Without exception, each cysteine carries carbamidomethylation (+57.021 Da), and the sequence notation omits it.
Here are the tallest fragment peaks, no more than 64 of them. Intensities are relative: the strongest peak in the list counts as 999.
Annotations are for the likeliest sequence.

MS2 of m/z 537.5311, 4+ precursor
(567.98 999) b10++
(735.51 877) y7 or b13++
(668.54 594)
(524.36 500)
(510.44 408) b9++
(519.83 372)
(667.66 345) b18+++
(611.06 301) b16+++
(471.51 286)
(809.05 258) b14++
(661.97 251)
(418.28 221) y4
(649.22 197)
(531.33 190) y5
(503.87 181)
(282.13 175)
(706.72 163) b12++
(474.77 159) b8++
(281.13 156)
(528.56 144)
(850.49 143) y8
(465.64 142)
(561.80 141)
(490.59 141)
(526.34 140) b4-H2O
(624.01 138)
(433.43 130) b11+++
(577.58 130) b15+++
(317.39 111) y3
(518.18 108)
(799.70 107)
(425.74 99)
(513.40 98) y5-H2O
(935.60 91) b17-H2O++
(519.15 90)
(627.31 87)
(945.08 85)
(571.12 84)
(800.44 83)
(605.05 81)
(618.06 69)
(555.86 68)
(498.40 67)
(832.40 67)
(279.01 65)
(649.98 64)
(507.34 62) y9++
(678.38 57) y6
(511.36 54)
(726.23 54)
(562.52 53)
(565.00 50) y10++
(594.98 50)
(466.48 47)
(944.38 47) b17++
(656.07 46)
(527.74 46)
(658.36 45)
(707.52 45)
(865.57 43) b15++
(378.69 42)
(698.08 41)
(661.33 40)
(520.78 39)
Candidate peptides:
  RHHLAFSVADYDGFLTGLK (confident)
Modified residues: none; Elemental formula: C99H147N27O27; Calculated mass: 2146.0960 Da; Precursor error: -0.3 ppm; Explained intensity: 49%; Cleavages seen: 11 of 18; Neutral mass: 2146.095 Da; Order taken from the database: R1-V8

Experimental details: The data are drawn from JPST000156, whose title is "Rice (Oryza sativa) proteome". The sample was sourced from Oryza sativa. The sample: material: undifferentiated cultured cells; extract: tryptic digest; fraction: IEF fraction 4. The digesting enzyme was trypsin. Instrument for these spectra: LTQ Orbitrap. Fragment tolerance: 0.5 m/z.